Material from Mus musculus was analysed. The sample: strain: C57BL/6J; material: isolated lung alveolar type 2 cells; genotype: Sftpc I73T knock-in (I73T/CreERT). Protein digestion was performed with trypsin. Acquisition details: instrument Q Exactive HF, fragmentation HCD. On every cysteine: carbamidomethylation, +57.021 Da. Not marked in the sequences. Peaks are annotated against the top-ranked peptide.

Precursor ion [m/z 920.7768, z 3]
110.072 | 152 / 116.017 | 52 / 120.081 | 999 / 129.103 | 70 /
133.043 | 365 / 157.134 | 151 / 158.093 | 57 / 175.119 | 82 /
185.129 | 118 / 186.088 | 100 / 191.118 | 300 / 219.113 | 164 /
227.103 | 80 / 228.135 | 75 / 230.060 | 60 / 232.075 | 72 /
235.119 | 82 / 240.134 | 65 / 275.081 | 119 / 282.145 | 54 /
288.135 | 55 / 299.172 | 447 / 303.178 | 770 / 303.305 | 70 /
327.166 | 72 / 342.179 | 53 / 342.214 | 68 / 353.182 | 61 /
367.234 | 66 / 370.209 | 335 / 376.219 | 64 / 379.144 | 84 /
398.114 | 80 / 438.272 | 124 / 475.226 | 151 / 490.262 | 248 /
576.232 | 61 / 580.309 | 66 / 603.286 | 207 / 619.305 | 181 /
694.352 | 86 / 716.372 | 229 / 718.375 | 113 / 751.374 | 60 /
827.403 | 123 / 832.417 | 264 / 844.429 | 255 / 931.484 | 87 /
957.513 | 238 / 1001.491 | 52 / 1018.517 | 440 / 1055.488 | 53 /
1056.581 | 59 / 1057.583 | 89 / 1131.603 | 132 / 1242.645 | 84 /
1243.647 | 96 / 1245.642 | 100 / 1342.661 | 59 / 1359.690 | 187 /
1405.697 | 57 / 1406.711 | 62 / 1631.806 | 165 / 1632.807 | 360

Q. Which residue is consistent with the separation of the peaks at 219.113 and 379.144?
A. Gap of 160.031 observed, consistent with residue mass 160.031 for cysteine (C) with carbamidomethylation.

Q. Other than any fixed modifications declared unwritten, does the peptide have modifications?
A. No, there is none to report.

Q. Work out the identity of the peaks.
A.
- immonium F, 120.081
- y2, 303.178
- internal LQG, 299.172
- immonium C(cam), 133.043
- internal QLQ, 370.209
- a2, 191.118
- y7, 844.429
- y8, 957.513
- y6, 716.372
- y5, 603.286
- y14, 1631.806
- b2, 219.113
- immonium H, 110.072
- y4, 475.226
- y7-NH3, 827.403
- internal CN, 275.081
- internal QG, 186.088
- y11 iso1, 1243.647
- y12-H2O++, 694.352
- b3, 379.144
- y11, 1242.645
- y1, 175.119
- internal HP, 235.119
- internal PE, 227.103
- internal AC, 232.075
- y12 iso1, 1406.711
- internal PEYGE, 576.232
- y9, 1056.581
- y12, 1405.697
- y1-NH3, 158.093

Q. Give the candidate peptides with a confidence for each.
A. FACNGTVIEHPEYGEVIQLQGDQR - 99%

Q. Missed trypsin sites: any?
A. There are none.

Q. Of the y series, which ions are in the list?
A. y1, y2, y4, y5, y6, y7, y8, y9, y11, y12 and y14.

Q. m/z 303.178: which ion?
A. m/z 303.178 is assigned as y2, that is, the last 2 residues (QR), charge 1+.